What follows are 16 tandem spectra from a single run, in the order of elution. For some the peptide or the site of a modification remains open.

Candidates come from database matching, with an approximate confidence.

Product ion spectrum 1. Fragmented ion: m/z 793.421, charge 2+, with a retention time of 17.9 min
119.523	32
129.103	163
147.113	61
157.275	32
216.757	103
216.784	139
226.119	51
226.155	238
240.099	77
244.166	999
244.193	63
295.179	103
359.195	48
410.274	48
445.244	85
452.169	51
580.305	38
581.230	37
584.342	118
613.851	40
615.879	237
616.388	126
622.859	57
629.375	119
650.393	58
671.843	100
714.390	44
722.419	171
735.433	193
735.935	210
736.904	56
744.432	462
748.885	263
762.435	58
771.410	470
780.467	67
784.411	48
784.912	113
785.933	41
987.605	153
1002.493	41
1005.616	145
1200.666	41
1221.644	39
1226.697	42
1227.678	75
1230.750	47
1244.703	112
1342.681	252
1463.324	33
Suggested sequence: STS[Phospho]PKPKPVPKDPK
ID confidence: 95%
Calculated monoisotopic mass: 1584.8277 Da
Species: Mus musculus
Identified fragments:
244.166	y2
744.432	precursor-98^2
1342.681	b12
226.155	y2-18
615.879	y11^2
129.103	y1-18
987.605	y9-18
1005.616	y9
584.342	y5
784.912	precursor-17^2
1244.703	b12-98
671.843	b12^2
780.467	y7
147.113	y1
650.393	y12-98^2
622.859	b12-98^2
359.195	y3
784.411	precursor-18^2
1230.750	y11
1002.493	b9
580.305	b6-98
581.230	b5

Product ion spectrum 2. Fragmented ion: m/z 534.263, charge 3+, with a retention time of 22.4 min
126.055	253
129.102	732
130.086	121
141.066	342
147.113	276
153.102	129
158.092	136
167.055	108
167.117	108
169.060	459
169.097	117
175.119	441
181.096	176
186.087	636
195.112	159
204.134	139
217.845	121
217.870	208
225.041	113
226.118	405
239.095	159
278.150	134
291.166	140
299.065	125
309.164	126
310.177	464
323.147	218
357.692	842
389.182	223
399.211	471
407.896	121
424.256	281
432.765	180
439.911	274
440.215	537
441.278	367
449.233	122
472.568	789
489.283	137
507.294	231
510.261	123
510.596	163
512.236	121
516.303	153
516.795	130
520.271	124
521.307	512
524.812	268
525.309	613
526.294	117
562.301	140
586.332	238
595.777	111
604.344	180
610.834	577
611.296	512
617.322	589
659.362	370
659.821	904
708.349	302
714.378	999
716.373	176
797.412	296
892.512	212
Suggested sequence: ANPPPTKT[Phospho]PPASASGK
ID confidence: 90%
Other possibilities: ANPPPT[Phospho]KTPPASASGK (5%)
Calculated monoisotopic mass: 1599.7658 Da
Species: Mus musculus
Identified fragments under the best match:
714.378	y8
659.821	y13^2
357.692	y8^2
472.568	y14^3
129.102	y1-18
186.087	b2
617.322	y7
610.834	y13-98^2
440.215	y13^3
611.296	y12^2
521.307	PPPTK internal
399.211	y9-98^2
169.060	b2-17
659.362	y14-98^2
708.349	y14^2
797.412	y9-98
424.256	PPTK internal
147.113	y1
195.112	PP internal
291.166	y3
204.134	y2
158.092	a2
309.164	y7^2
520.271	y6
449.233	y5
130.086	y1-17
169.097	PA internal
167.117	PP-28 internal

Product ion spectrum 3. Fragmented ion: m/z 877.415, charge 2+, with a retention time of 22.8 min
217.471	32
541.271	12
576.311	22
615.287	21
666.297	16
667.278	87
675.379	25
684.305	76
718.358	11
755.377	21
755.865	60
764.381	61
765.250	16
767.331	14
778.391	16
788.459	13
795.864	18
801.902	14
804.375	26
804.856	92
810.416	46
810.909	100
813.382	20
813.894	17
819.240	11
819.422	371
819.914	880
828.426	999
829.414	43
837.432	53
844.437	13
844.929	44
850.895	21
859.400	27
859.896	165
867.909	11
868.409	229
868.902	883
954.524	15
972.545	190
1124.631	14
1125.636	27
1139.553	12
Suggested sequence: QGSGRES[Phospho]PSLVSREGK
ID confidence: 90%
Calculated monoisotopic mass: 1752.8156 Da
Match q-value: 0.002
Species: Mus musculus
Identified fragments:
828.426	precursor-98^2
868.902	precursor-17^2
868.409	precursor-18^2
972.545	y9
684.305	b7-98
804.375	b15^2
675.379	y6
576.311	y5
615.287	b6
755.377	b15-98^2
813.382	y15^2
795.864	b15-17^2
765.250	b7-17
954.524	y9-18
767.331	b14-17^2
788.459	y7
1139.553	y10

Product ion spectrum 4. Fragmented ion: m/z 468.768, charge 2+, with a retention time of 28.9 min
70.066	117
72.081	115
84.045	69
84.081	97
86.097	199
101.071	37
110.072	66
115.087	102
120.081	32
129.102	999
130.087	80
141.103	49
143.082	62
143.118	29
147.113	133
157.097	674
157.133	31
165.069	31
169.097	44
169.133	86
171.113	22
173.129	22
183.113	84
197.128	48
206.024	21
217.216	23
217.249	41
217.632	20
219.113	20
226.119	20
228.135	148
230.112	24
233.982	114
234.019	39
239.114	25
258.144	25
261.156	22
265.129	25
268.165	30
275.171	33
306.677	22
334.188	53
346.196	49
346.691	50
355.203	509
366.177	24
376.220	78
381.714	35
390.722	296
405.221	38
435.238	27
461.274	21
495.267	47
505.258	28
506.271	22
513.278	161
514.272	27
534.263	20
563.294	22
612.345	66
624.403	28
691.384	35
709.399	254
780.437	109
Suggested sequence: GVAPVHTQK
ID confidence: 99%
Calculated monoisotopic mass: 935.5189 Da
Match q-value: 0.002
Species: Mus musculus
Identified fragments:
129.102	a2
157.097	b2
355.203	y6^2
390.722	y7^2
709.399	y6
513.278	y4
228.135	b3
147.113	y1
70.066	imm(P)
72.081	imm(V)
780.437	y7
84.081	imm(K-17)
169.133	PV-28 internal
130.087	y1-17
376.220	y3
84.045	imm(Q-17)
612.345	y5
110.072	imm(H)
334.188	PVH internal
346.691	y6-17^2
346.196	y6-18^2
141.103	AP-28 internal
197.128	PV internal
495.267	y4-18
169.097	AP internal
405.221	APVH internal
101.071	imm(Q)
381.714	y7-18^2
691.384	y6-18
275.171	y2
268.165	VAP internal
143.118	VA-28 internal
435.238	PVHT internal
239.114	HT internal
258.144	y2-17
230.112	TQ internal
306.677	y5^2
171.113	VA internal
563.294	PVHTQ internal

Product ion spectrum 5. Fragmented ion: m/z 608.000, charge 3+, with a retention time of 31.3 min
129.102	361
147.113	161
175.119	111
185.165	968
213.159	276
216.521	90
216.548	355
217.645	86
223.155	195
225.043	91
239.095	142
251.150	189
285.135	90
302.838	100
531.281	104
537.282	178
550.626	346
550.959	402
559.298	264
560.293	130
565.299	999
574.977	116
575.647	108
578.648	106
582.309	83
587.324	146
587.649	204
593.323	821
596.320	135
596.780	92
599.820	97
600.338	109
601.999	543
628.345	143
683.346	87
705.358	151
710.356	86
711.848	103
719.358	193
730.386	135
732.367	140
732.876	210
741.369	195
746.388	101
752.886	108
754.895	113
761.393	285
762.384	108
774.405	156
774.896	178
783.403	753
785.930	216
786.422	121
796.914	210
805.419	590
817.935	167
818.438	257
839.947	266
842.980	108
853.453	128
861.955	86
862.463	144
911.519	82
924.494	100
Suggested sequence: VLTVINQTQKENLRK plus a calcium ion in place of two protons (+37.947 Da), site not determined
ID confidence: 40%
Identified fragments:
185.165	a2
805.419	y13^2
601.999	precursor-18^3
129.102	y1-18
213.159	b2
796.914	y13-17^2
537.282	y13^3
147.113	y1
705.358	y11^2
862.463	y14^2 13C
853.453	y14-17^2
574.977	y14^3
754.895	y12^2
746.388	y12-17^2
861.955	y14^2

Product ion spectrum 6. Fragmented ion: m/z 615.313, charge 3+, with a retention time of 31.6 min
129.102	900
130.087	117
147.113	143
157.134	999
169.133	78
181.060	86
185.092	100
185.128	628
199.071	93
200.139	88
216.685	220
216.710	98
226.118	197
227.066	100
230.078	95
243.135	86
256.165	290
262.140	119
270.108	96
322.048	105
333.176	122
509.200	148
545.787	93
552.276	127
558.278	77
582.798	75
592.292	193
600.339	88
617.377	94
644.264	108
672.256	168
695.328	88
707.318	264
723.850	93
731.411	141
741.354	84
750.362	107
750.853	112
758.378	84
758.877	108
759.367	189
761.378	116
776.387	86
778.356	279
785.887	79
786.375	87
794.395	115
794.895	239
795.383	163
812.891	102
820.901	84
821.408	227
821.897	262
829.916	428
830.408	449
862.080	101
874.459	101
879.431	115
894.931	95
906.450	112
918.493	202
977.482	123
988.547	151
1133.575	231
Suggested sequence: ALAAAGYDVEKNNSRIK + an aluminium ion in place of three protons (+23.958 Da) (site open)
ID confidence: 90%
Identified fragments:
157.134	a2
129.102	y1-18
185.128	b2
830.408	y15^2
256.165	b3
821.897	y15-17^2
794.895	y14^2
821.408	y15-18^2
759.367	y13^2
988.547	y8
147.113	y1
731.411	y6
130.087	y1-17
750.853	y13-17^2
750.362	y13-18^2
617.377	y5
723.850	y12^2
695.328	y11^2
200.139	y3-17^2
600.339	y5-17
786.375	y14-17^2
785.887	y14-18^2

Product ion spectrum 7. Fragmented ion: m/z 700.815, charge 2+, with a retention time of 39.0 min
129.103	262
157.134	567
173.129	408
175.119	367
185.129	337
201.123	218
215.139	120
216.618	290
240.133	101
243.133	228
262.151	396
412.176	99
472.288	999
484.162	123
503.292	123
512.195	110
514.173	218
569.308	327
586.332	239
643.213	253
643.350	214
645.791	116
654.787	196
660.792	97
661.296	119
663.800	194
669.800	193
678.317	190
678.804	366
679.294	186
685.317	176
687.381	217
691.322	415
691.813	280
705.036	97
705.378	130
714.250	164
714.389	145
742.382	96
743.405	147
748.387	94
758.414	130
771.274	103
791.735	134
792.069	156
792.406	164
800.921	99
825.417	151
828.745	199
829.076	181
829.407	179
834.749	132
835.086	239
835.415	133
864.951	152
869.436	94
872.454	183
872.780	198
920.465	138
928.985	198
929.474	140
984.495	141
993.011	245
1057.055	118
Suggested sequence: SLSSDEATNPISR + an aluminium ion in place of three protons (+23.958 Da) (site open)
ID confidence: 90%
Species: Mus musculus
Identified fragments:
472.288	y4
173.129	a2
262.151	y2
175.119	y1
569.308	y5-17
691.813	precursor-18^2
643.213	b6
586.332	y5
514.173	b5
201.123	b2
687.381	y6
714.250	b7
758.414	y7

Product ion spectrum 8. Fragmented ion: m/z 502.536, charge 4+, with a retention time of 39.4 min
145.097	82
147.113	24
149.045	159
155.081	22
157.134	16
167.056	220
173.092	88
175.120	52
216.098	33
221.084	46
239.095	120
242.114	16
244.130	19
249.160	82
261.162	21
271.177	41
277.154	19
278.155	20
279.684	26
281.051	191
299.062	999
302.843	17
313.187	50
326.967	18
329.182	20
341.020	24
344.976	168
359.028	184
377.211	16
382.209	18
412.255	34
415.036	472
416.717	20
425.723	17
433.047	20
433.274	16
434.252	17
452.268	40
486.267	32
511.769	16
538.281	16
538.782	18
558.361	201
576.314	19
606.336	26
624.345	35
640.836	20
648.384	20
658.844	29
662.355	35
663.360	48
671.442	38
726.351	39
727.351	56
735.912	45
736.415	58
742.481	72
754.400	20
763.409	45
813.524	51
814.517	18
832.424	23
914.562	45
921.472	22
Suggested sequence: ATPRPTPVN[Deamidated]SATAALPSKVK
ID confidence: 85%
Calculated monoisotopic mass: 2006.1160 Da
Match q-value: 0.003
Species: Mus musculus
Identified fragments:
558.361	y5
173.092	b2
145.097	a2
742.481	y7
813.524	y8
914.562	y9
671.442	y6
624.345	b6
279.684	y5^2
606.336	b6-18
147.113	y1
155.081	b2-18
538.782	b11-18^2 13C
538.281	b11-18^2
511.769	b10^2

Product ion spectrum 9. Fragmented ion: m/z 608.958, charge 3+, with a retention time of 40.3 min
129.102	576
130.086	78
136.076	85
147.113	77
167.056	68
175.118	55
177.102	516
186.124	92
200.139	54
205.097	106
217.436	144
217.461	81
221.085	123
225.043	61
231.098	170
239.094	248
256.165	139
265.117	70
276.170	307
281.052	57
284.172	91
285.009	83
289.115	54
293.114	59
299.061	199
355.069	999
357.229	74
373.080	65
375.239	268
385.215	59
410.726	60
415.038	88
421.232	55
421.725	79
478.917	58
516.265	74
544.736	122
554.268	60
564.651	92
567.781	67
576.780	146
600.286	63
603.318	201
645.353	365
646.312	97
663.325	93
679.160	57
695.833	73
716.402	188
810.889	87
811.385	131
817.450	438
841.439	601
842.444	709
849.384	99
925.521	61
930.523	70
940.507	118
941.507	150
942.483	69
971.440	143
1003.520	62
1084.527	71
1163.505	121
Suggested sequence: GFTEVKAQN[Deamidated]GEFMTHK
ID confidence: 90%
Other possibilities: GFTEVKAQ[Deamidated]NGEFMTHK (10%)
Calculated monoisotopic mass: 1823.8512 Da
Species: Mus musculus
Identified fragments under the best match:
129.102	y1-18
177.102	a2
811.385	y14^2 13C
1163.505	y10
205.097	b2
849.384	y7
646.312	y11^2
663.325	y5
284.172	y2
810.889	y14^2
130.086	y1-17
147.113	y1
516.265	y4
695.833	y12^2
385.215	y3

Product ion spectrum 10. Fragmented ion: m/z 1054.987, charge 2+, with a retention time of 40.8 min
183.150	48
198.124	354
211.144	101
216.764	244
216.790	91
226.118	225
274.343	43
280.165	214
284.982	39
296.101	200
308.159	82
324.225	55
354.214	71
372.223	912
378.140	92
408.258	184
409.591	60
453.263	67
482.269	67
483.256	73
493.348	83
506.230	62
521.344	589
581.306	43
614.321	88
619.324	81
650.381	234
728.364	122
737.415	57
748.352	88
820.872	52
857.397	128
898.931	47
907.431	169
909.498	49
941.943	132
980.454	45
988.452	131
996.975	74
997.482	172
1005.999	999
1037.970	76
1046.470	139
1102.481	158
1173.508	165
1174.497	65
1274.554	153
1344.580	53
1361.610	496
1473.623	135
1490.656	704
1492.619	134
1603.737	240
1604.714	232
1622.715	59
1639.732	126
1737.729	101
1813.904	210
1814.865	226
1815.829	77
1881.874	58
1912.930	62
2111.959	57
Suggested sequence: KS[Phospho]PLIESTANMENNQPQK
ID confidence: 85%
Calculated monoisotopic mass: 2107.9609 Da
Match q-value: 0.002
Species: Mus musculus
Identified fragments:
1005.999	precursor-98^2
372.223	y3
1490.656	y13
521.344	b5-98
1361.610	y12
198.124	b2-98
1603.737	y14
650.381	b6-98
226.118	QP internal
1813.904	y16
296.101	b2
408.258	b4-98
907.431	y16^2
1173.508	y10
1102.481	y9
1274.554	y11
1046.470	precursor-17^2
1473.623	y13-17
941.943	y17-98^2
988.452	y8
857.397	y7
1639.732	b15-98
728.364	y6
1737.729	b15
211.144	PL internal
378.140	S[Phospho]PL internal
614.321	y5
748.352	b6
619.324	b5
483.256	y4-17
354.214	y3-18
482.269	y4-18
506.230	b4
737.415	b7-98
324.225	PLI internal
1344.580	y12-17
909.498	b9-98
183.150	PL-28 internal
898.931	y16-17^2

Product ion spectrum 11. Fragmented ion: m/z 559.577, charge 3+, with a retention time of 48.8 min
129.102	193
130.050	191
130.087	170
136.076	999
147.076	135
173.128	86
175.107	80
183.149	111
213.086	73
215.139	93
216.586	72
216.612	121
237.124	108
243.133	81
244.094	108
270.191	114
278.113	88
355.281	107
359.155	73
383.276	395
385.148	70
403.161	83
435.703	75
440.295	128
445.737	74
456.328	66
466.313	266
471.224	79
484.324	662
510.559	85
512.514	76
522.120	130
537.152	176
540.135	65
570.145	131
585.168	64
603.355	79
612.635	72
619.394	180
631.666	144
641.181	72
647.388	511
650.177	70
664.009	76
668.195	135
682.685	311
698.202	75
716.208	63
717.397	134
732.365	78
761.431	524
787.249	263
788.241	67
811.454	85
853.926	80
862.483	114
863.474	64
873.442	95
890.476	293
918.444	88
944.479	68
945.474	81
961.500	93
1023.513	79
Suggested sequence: RIITYNEAMDSPDQ with an aluminium ion in place of three protons (+23.958 Da); the site is not settled
ID confidence: 90%
Species: Mus musculus
Identified fragments:
136.076	imm(Y)
484.324	b4
761.431	b6
647.388	b5
383.276	b3
890.476	b7
466.313	b4-18
787.249	y7
130.050	y1-17
619.394	a5
147.076	y1
270.191	b2
244.094	y2-18
355.281	a3
873.442	b7-17
215.139	IT internal
961.500	b8
278.113	YN internal
945.474	b8-17 13C
698.202	y6-18
445.737	b7^2
359.155	y3
213.086	PD internal
944.479	b8-17
456.328	a4
585.168	y5
716.208	y6

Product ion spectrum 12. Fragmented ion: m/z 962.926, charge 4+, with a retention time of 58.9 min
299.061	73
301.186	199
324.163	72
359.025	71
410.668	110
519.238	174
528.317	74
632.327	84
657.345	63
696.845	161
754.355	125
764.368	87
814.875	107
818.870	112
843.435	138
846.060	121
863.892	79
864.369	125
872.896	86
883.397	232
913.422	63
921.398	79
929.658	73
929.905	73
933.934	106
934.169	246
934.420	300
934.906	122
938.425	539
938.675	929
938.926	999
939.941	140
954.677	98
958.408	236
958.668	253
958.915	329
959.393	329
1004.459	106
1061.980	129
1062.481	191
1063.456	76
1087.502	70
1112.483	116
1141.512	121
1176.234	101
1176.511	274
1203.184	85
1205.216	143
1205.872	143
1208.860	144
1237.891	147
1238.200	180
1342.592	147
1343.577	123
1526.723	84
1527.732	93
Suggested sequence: HSVSNGPRSDLIEDEELEDTGKGS[Phospho]EDEWEQVGPK
ID confidence: 90%
Calculated monoisotopic mass: 3847.6698 Da
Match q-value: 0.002
Species: Mus musculus
Identified fragments:
938.926	precursor-98^4 13C2
938.675	precursor-98^4 13C
938.425	precursor-98^4
958.915	precursor-17^4 13C
958.668	precursor-17^4
958.408	precursor-18^4
883.397	b16^2
301.186	y3
1062.481	b19^2 13C
519.238	b10^2
696.845	b13^2
1342.592	y12-98
1237.891	y33^3
1208.860	y32^3
939.941	b17^2
843.435	y7
1061.980	b19^2
754.355	b14^2
1112.483	b20^2
818.870	b15^2
814.875	y15-98^2
1004.459	b18^2
764.368	y14-98^2
632.327	b12^2
528.317	y5
324.163	b3
1087.502	y9
657.345	y6

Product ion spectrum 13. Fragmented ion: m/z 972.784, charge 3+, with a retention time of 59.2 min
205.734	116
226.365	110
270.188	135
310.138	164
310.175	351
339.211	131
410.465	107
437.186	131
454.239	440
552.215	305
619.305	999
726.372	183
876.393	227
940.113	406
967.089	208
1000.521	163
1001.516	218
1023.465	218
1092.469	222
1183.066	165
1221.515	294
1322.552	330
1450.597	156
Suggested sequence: RIS[Phospho]DPQVFSKEVQTEAADSEPPDYK
ID confidence: 90%
Calculated monoisotopic mass: 2915.3226 Da
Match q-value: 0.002
Species: Mus musculus
Identified fragments:
619.305	y5
454.239	b4-98
940.113	precursor-98^3
310.175	y2
1322.552	y12
552.215	b4
1221.515	y11
876.393	b7
1092.469	y10
1023.465	b8
967.089	precursor-17^3
1183.066	y21^2
310.138	PPD internal
1450.597	y13
270.188	b2
437.186	b3
339.211	b3-98

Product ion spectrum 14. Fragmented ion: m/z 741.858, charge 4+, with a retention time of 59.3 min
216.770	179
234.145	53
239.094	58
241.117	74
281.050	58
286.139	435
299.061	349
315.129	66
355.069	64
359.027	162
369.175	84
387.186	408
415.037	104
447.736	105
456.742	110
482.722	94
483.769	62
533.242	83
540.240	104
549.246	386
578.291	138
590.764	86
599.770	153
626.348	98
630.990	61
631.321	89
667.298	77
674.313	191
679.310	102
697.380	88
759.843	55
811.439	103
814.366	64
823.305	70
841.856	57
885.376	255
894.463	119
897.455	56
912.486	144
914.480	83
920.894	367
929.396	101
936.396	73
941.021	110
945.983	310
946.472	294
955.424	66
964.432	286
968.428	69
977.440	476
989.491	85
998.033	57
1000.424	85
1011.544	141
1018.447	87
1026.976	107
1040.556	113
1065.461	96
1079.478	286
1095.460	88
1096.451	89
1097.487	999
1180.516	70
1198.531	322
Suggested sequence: KSAEPLANTVLASETEEEGNAQALGPTAK, carrying a calcium ion in place of two protons (+37.947 Da) at an undetermined site
ID confidence: 40%
Identified fragments:
977.440	y19^2
920.894	y18^2
885.376	y17^2
912.486	b9
1011.544	b10
894.463	b9-18
456.742	b9^2
1026.976	y20^2
447.736	b9-18^2
811.439	b8
626.348	b6
697.380	b7
1018.447	y20-17^2
968.428	y19-18^2
841.856	y16^2

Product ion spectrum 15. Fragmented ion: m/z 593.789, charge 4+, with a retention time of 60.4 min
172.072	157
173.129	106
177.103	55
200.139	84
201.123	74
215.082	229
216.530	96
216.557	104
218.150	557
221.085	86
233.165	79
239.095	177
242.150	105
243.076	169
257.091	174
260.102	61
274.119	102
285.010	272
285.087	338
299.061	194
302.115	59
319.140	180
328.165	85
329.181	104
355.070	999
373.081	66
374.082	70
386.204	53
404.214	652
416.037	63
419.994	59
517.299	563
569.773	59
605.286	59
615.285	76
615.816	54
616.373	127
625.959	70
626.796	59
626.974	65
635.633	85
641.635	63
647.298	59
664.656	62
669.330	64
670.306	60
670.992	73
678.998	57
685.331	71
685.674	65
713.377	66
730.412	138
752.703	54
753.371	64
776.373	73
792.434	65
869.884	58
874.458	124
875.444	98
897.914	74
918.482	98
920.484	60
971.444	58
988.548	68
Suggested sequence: NGFIQSLKDDPSQSTNVLGEAK with an aluminium ion in place of three protons (+23.958 Da); the site is not settled
ID confidence: 40%
Identified fragments:
404.214	y4
517.299	y5
218.150	y2
319.140	b3
172.072	b2
730.412	y7
616.373	y6
329.181	y3-18
918.482	y9
200.139	y2-18
201.123	y2-17
897.914	y17-18^2
685.331	y19^3
713.377	y7-17
753.371	y21^3
302.115	b3-17
869.884	b16-18^2
615.816	y12^2
386.204	y4-18

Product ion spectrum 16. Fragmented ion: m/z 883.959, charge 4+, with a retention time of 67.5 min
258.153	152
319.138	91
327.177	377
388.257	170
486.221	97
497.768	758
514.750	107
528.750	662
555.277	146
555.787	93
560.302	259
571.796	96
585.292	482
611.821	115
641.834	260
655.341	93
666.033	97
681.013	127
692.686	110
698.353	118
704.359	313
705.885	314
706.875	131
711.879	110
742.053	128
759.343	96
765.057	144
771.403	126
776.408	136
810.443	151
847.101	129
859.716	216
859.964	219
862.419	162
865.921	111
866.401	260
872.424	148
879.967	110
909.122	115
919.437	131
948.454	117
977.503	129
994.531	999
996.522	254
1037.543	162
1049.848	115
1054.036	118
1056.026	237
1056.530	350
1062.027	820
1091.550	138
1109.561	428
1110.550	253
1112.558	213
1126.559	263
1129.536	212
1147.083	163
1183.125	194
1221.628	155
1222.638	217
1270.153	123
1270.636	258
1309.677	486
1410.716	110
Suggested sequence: RTS[Phospho]PQVLGHILKPGTTESGALSLDPSHIGDLQK
ID confidence: 95%
Calculated monoisotopic mass: 3531.8087 Da
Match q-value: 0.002
Species: Mus musculus
Identified fragments:
994.531	y9
1062.027	y21^2
497.768	y9^2
528.750	b9^2
1309.677	y12
585.292	b10^2
1109.561	y10
327.177	b3-98
1056.530	b20^2 13C
705.885	b12^2
704.359	b20^3
641.834	b11^2
560.302	y5
1056.026	b20^2
1222.638	y11
1112.558	b21^2
388.257	y3
1147.083	b22-18^2
862.419	b7
258.153	b2
810.443	y7
555.277	y10^2
1091.550	y10-18
919.437	b8
847.101	b24^3
977.503	y9-17
742.053	b21^3
1270.153	b24^2
611.821	y11^2
711.879	y13^2
486.221	PGTTE internal
655.341	y12^2

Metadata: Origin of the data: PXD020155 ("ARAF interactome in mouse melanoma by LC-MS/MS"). Sample organism: Mus musculus. The study asks which proteins bind ARAF in NRAS-mutated mouse melanoma cells. Endogenous ARAF was immunoprecipitated from ARAF-only cells (BRAF and CRAF double knockout, 5 replicates) and from control cells with shRNA knockdown of ARAF (4 replicates). The immune complexes were compared by label-free quantitative LC-MS/MS. NP40 lysis; anti-ARAF immunoprecipitation with protein-A magnetic beads; on-bead trypsin/LysC digestion; C18 StageTip desalting; nanoLC on a 50 cm C18 column; Q Exactive HF-X, data-dependent top-20 HCD, label-free. The sample: strain: NRAS-mutated mouse melanoma cells; material: cultured melanoma cells; medium: HAM F-12 with 10% fetal bovine serum; extract: anti-ARAF immunoprecipitation, on-bead tryptic digest. The proteins were cleaved with trypsin. Instrument: Q Exactive HF-X; fragmentation: HCD.